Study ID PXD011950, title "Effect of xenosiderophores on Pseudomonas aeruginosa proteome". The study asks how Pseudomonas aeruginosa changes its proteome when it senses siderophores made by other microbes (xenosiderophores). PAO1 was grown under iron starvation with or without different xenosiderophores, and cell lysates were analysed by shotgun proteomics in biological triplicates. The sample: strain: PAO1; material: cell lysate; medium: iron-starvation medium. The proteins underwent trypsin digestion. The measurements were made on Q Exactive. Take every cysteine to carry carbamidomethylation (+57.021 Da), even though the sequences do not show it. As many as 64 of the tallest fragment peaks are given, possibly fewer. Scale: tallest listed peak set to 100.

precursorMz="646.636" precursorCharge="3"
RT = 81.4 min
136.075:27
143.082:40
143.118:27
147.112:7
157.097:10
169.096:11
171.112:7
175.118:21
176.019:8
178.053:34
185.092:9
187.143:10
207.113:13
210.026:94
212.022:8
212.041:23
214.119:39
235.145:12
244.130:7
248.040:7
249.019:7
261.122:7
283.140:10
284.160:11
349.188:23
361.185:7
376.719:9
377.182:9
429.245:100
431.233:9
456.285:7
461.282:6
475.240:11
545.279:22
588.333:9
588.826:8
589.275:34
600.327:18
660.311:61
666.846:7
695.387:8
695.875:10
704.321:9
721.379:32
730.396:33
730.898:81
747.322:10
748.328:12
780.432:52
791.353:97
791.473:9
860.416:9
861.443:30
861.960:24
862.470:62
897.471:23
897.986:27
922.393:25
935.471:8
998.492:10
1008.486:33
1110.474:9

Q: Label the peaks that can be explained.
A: 147.112 (y1); 429.245 (y4); 589.275 (y5); 660.311 (y6); 791.353 (y7); 922.393 (y8); 1110.474 (y10); 456.285 (b4); 998.492 (b10-18); 244.130 (internal-VSG); 283.140 (internal-PGQ)

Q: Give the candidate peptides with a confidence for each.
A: LDKVSGPMSTMMACPGQK
ID confidence: confident, 99%